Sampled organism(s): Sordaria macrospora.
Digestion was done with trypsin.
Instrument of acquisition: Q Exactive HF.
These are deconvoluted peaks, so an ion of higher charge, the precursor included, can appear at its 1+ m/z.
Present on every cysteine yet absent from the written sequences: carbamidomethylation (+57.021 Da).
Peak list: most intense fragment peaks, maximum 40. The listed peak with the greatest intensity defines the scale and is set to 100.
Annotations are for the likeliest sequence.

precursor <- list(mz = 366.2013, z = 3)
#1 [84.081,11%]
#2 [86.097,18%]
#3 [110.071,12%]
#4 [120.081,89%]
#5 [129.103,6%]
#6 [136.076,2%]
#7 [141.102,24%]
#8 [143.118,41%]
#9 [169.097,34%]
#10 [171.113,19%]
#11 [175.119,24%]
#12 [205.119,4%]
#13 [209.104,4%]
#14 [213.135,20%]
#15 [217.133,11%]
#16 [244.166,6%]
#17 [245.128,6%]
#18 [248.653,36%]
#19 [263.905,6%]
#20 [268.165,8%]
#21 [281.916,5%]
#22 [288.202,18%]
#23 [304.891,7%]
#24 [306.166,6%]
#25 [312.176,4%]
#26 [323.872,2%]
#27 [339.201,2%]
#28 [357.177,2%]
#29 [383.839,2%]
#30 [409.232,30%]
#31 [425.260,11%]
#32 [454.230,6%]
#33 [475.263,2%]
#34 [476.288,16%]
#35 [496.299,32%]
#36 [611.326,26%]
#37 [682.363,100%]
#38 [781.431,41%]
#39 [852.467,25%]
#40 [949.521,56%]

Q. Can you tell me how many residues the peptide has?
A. Residues: 10.

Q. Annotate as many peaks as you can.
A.
86.10  Imm-L/I
110.07  Imm-H
120.08  Imm-F
141.10  internal PA-CO
143.12  internal AV-CO
169.10  internal PA
171.11  internal AV
175.12  y1
209.10  internal AH
213.14  y3 2+
217.13  a2
245.13  b2
248.65  y4 2+
268.17  internal PAV
288.20  y2
306.17  y5 2+
339.20  internal PAVA
357.18  internal AVAD
425.26  y3
454.23  internal PAVAD
475.26  y9 2+
496.30  y4
611.33  y5
682.36  y6
781.43  y7
852.47  y8
949.52  y9

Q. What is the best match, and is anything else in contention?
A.
1. FPAVADAHIR (confidence 0.99)

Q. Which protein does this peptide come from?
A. MICOS complex subunit (SMACR_04959, A0A8S9A5P9), residues 229 to 238.

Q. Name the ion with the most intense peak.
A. The signal at m/z 682.363 is annotated y6: the last 6 residues (ADAHIR), charge 1+.